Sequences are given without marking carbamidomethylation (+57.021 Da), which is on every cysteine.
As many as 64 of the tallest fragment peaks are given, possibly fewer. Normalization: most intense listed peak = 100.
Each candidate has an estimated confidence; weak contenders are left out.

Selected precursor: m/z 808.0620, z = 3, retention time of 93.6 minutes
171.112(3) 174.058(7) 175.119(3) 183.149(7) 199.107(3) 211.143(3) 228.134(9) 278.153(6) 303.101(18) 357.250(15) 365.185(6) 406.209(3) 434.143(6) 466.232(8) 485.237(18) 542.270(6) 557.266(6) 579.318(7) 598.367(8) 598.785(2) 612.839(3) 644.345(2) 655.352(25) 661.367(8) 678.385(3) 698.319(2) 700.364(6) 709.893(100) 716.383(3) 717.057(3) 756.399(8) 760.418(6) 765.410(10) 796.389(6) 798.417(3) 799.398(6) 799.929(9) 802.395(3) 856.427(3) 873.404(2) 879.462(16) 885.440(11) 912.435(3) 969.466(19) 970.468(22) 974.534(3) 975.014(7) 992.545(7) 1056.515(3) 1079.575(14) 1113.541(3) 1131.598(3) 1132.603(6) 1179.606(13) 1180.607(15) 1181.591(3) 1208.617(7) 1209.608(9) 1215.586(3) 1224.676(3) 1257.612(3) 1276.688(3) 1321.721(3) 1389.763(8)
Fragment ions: 278.153 y2; 365.185 y3; 466.232 y4; 579.318 y5; 678.385 y6; 765.410 y7; 879.462 y8; 992.545 y9; 1079.575 y10; 1208.617 y11; 542.270 b4; 655.352 b5; 756.399 b6; 885.440 b7; 1056.515 b9; 1113.541 b10; 557.266 b10(2+); 661.367 y6-NH3; 974.534 y9-H2O; 598.785 b11-H2O(2+); 970.468 b18-NH3(2+); 802.395 parent-NH3(3+)
Possible identities:
1) [Carbamyl]-DRNIITEGNGTESLNSVITSMK (prob. 90%)
Modifications: carbamylation on the N-terminus; Mass error: -6.8 ppm; Bond coverage: 16 of 21; Protein: Remodeling and spacing factor 1 (RSF1, Q96T23); Taxon: Homo sapiens

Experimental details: Organism of origin: Homo sapiens. Recorded for this sample: strain: U2OS; treatment: untreated; time: 0 h; extract: His10-SUMO-2 conjugate purification (denaturing). Enzyme: trypsin. Fragmentation by HCD.